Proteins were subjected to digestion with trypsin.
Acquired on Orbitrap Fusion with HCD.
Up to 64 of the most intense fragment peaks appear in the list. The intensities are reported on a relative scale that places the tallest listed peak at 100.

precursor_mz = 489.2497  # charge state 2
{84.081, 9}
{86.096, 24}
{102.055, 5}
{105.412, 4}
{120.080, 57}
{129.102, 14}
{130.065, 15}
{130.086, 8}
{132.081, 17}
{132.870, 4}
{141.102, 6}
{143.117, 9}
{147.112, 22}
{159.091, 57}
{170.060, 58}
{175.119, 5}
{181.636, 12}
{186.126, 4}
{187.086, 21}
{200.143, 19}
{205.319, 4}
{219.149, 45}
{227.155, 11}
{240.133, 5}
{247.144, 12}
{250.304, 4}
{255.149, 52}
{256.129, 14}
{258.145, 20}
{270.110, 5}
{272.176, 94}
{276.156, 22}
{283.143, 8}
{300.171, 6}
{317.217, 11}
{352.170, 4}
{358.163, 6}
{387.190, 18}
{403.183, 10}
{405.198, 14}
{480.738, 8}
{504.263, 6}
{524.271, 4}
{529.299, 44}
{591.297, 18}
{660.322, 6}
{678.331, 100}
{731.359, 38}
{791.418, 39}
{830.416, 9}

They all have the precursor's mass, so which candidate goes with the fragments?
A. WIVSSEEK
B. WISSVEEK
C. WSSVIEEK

Candidate B: WISSVEEK. b and y ions matched: 6 for A, 8 for B and 4 for C.

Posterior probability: 99%
Assignments:
* 147.112 = y1 +K
* 276.156 = y2 +E
* 405.198 = y3 +E
* 504.263 = y4 +V
* 591.297 = y5 +S
* 678.331 = y6 +S
* 791.418 = y7 +I
* 300.171 = b2 +WI
* 129.102 = y1-18
* 130.086 = y1-17
* 258.145 = y2-18
* 387.190 = y3-18
* 660.322 = y6-18
* 272.176 = a2
* 480.738 = precursor-17(2+)
* 358.163 = int. VEE
* 403.183 = int. SSVE
* 84.081 = imm(K-17)
* 86.096 = imm(L/I)
* 102.055 = imm(E)
* 159.091 = imm(W)